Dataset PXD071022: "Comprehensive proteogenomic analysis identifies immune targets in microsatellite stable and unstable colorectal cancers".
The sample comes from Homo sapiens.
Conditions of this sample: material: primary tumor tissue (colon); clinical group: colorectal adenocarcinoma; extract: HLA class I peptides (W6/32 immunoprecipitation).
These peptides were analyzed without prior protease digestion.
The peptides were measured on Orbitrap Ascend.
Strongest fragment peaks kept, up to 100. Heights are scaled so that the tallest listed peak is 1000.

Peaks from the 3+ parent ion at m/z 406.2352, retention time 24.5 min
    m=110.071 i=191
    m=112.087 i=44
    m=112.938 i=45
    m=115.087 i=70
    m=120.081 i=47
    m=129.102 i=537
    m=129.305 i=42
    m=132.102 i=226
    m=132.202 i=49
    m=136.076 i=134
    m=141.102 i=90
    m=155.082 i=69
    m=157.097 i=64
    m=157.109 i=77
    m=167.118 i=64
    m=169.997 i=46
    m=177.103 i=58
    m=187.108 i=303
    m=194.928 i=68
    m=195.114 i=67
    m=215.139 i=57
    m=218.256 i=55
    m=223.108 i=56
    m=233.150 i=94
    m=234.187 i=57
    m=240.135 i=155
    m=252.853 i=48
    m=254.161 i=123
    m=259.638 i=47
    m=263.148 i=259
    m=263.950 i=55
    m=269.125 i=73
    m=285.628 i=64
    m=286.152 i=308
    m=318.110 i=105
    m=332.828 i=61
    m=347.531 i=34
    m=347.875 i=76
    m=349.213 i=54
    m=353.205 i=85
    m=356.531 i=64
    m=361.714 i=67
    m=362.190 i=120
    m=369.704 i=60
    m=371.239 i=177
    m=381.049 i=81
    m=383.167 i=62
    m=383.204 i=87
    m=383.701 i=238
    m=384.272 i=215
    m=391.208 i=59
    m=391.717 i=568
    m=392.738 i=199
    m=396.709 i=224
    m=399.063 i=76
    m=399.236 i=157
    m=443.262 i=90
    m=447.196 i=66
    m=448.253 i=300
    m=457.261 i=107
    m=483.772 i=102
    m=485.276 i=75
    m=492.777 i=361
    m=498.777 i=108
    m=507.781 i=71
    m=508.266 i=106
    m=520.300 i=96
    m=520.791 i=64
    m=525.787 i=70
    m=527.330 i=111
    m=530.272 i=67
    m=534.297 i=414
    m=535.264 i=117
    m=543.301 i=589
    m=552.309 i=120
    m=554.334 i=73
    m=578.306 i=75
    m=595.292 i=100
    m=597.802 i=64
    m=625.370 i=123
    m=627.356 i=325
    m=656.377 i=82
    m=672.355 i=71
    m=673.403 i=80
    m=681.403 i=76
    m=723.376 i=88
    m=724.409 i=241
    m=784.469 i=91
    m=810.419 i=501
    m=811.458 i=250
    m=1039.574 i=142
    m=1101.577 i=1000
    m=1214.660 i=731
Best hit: RELKEKEATL
Probability: 99%
PTMs: none
Formula: C52H93N15O18
Calculated mass: 1215.6823 Da
Precursor mass error: +1.2 ppm
Matched intensity: 26%
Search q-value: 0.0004
Protein match: Serine/threonine-protein phosphatase 6 regulatory ankyrin repeat subunit B (ANKRD44, Q8N8A2)
Position in protein: 504-513
Neutral mass: 1215.684 Da
Order not shown by the fragments: R1-E2
Annotation: immonium R-17 = 112.087; y1 = 132.102; y2-18 = 215.139; y2 = 233.150; b2-17 = 269.125; b2 = 286.152; a3 = 371.239; b6^2+ = 392.738; b3 = 399.236; b7-18^2+ = 448.253; b7^2+ = 457.261; b8-18^2+ = 483.772; b8^2+ = 492.777; b4 = 527.330; b9-18^2+ = 534.297; b9^2+ = 543.301; b5 = 656.377; y6-18 = 672.355; b6 = 784.469